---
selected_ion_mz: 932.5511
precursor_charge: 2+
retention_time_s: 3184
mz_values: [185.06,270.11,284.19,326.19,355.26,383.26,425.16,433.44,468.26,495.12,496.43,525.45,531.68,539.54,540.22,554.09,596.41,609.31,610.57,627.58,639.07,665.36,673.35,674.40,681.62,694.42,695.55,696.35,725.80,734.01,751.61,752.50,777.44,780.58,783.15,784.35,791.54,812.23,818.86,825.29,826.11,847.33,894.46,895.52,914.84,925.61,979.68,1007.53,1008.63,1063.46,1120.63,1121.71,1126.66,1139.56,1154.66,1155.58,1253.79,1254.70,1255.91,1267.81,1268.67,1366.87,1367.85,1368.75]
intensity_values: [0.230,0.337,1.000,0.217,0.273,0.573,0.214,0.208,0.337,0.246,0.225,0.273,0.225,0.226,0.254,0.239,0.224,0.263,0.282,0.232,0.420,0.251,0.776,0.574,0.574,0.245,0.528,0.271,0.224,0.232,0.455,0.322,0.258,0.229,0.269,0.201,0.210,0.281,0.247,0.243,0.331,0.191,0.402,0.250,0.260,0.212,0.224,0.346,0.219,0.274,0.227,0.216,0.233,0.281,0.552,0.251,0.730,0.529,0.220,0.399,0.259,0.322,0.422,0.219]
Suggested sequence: LGIVIDTIKEHGIIFVP (confidence 99%)
Modified residues: none
Calculated mass: 1863.0870 Da
Mass error: +0.4 ppm
Share of listed intensity explained: 26%
Backbone bonds with an ion: 7 of 16
Neutral mass: 1863.088 Da
Order taken from the database: L1-I3, T7-H11, I14-P17
Ion assignments: b3+ (284.19) | y11+ (1253.79) | b4+ (383.26) | y11+ iso1 (1254.70) | b13++ (695.55) | b12++ (639.07) | b11++ (610.57) | a4+ (355.26) | b7-H2O+ (694.42) | y11++ or y6-H2O+ (627.58) | b5+ (496.43) | a9+ (925.61)

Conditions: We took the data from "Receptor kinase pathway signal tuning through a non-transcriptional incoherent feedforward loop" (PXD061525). Biological source: Arabidopsis thaliana. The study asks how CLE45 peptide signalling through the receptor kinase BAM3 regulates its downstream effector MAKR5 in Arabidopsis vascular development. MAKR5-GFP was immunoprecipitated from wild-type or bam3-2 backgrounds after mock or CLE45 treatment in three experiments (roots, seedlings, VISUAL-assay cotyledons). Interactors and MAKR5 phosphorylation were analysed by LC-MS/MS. Sample details: treatment: CLE45 peptide; material: roots; dose: 20 nM; time: 3 h treatment; extract: anti-GFP immunoprecipitate, gel lane 15-250 kDa. The protease used was trypsin. Mass spectrometer: Orbitrap Fusion. Expect fragment mass errors of up to 0.5 m/z.